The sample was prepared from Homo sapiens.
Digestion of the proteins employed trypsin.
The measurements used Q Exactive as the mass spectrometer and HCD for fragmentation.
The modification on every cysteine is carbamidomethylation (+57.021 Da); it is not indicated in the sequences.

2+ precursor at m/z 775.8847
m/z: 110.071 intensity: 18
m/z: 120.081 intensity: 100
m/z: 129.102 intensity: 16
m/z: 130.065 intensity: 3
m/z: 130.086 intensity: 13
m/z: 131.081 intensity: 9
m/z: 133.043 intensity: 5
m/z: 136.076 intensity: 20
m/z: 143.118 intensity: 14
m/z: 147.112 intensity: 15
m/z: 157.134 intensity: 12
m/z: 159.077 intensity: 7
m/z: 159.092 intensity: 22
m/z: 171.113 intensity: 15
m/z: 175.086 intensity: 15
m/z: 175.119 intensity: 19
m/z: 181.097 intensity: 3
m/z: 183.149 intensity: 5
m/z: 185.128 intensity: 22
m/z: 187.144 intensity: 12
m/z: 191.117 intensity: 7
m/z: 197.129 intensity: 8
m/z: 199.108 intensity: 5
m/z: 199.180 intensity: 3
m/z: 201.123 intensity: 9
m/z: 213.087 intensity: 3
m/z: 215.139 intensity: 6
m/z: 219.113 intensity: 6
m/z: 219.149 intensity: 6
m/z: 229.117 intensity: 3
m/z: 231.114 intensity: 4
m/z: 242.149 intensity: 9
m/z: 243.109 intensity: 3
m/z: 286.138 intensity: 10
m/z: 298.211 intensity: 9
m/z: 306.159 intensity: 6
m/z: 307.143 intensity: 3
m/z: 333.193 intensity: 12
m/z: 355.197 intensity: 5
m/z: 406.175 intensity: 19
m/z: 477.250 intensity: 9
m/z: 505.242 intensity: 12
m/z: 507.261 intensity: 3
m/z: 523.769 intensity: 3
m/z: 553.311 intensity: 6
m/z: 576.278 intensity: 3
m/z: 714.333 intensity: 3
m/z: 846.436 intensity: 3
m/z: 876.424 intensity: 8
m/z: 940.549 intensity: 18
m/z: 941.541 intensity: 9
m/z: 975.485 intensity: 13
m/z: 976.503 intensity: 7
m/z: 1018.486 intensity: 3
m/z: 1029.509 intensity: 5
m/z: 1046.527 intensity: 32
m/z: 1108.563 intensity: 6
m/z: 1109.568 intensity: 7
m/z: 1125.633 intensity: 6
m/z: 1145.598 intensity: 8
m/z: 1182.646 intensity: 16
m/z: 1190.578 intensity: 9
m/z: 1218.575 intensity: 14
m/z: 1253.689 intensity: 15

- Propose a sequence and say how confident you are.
  [-17.0265]-QFFVAVEREEWK [0.99]

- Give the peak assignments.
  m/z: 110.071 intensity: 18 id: ?
m/z: 120.081 intensity: 100 id: immonium F
m/z: 129.102 intensity: 16 id: y1-H2O
m/z: 130.065 intensity: 3 id: ?
m/z: 130.086 intensity: 13 id: y1-NH3
m/z: 131.081 intensity: 9 id: ?
m/z: 133.043 intensity: 5 id: ?
m/z: 136.076 intensity: 20 id: ?
m/z: 143.118 intensity: 14 id: VA-CO internal
m/z: 147.112 intensity: 15 id: y1
m/z: 157.134 intensity: 12 id: ?
m/z: 159.077 intensity: 7 id: ?
m/z: 159.092 intensity: 22 id: immonium W
m/z: 171.113 intensity: 15 id: VA internal
m/z: 175.086 intensity: 15 id: ?
m/z: 175.119 intensity: 19 id: ?
m/z: 181.097 intensity: 3 id: ?
m/z: 183.149 intensity: 5 id: ?
m/z: 185.128 intensity: 22 id: ?
m/z: 187.144 intensity: 12 id: ?
m/z: 191.117 intensity: 7 id: ?
m/z: 197.129 intensity: 8 id: ?
m/z: 199.108 intensity: 5 id: ?
m/z: 199.180 intensity: 3 id: ?
m/z: 201.123 intensity: 9 id: VE-CO internal
m/z: 213.087 intensity: 3 id: ?
m/z: 215.139 intensity: 6 id: ?
m/z: 219.113 intensity: 6 id: ?
m/z: 219.149 intensity: 6 id: ?
m/z: 229.117 intensity: 3 id: VE internal
m/z: 231.114 intensity: 4 id: a2
m/z: 242.149 intensity: 9 id: ?
m/z: 243.109 intensity: 3 id: ?
m/z: 286.138 intensity: 10 id: ?
m/z: 298.211 intensity: 9 id: ?
m/z: 306.159 intensity: 6 id: ?
m/z: 307.143 intensity: 3 id: ?
m/z: 333.193 intensity: 12 id: y2
m/z: 355.197 intensity: 5 id: ?
m/z: 406.175 intensity: 19 id: b3
m/z: 477.250 intensity: 9 id: a4
m/z: 505.242 intensity: 12 id: b4
m/z: 507.261 intensity: 3 id: ?
m/z: 523.769 intensity: 3 id: y8++
m/z: 553.311 intensity: 6 id: ?
m/z: 576.278 intensity: 3 id: b5
m/z: 714.333 intensity: 3 id: ?
m/z: 846.436 intensity: 3 id: ?
m/z: 876.424 intensity: 8 id: y6
m/z: 940.549 intensity: 18 id: ?
m/z: 941.541 intensity: 9 id: ?
m/z: 975.485 intensity: 13 id: y7
m/z: 976.503 intensity: 7 id: ?
m/z: 1018.486 intensity: 3 id: ?
m/z: 1029.509 intensity: 5 id: y8-NH3
m/z: 1046.527 intensity: 32 id: y8
m/z: 1108.563 intensity: 6 id: ?
m/z: 1109.568 intensity: 7 id: ?
m/z: 1125.633 intensity: 6 id: ?
m/z: 1145.598 intensity: 8 id: y9
m/z: 1182.646 intensity: 16 id: ?
m/z: 1190.578 intensity: 9 id: a10
m/z: 1218.575 intensity: 14 id: b10
m/z: 1253.689 intensity: 15 id: ?

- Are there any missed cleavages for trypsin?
  1, located after R8.